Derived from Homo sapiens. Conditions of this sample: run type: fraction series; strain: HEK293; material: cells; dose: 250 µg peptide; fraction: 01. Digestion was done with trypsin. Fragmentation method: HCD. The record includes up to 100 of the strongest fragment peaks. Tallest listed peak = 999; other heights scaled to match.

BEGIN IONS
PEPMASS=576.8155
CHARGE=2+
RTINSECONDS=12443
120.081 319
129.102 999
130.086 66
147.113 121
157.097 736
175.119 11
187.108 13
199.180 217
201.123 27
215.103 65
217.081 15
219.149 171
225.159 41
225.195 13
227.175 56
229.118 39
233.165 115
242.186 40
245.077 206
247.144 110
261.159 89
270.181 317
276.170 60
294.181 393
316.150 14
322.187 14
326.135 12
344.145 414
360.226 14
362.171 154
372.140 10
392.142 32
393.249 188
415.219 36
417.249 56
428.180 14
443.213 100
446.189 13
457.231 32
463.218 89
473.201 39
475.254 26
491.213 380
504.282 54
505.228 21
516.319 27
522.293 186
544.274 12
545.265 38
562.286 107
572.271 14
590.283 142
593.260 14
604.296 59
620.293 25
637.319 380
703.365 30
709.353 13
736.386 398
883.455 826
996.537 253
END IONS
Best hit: (carb)-IIFVDEVFK
Probability: 0.99
Chemical formula: C56H85N11O15
Calculated mass: 1151.6227 Da
Error: -5.4 ppm
Share of listed intensity explained: 87%
From protein: E3 ubiquitin-protein ligase UHRF1 (UHRF1, Q96T88)
Location: 271-279
Order not fixed by the main ion series: none
Ion assignments: y1+ (147.113), y2+ (294.181), y3+ (393.249), y4+ (522.293), y5+ (637.319), y6+ (736.386), y7+ (883.455), y8+ (996.537), b1+ (157.097), b2+ (270.181), b3+ (417.249), b4+ (516.319), y1-NH3+ (130.086), y2-H2O+ (276.170), y4-H2O+ (504.282), y5-NH3+ (620.293), a1+ (129.102), a2+ (242.186), VD-CO internal (187.108), EV-CO internal (201.123), VD internal (215.103), DE-CO internal (217.081), FV-CO internal (219.149), EV internal (229.118), IF-CO internal (233.165), DE internal (245.077), FV internal (247.144), IF internal (261.159), VDE-H2O internal (326.135), VDE internal (344.145), IFV internal (360.226), FVD internal (362.171), VDEV internal (443.213), IFVD internal (475.254), FVDE internal (491.213), imm(F) (120.081)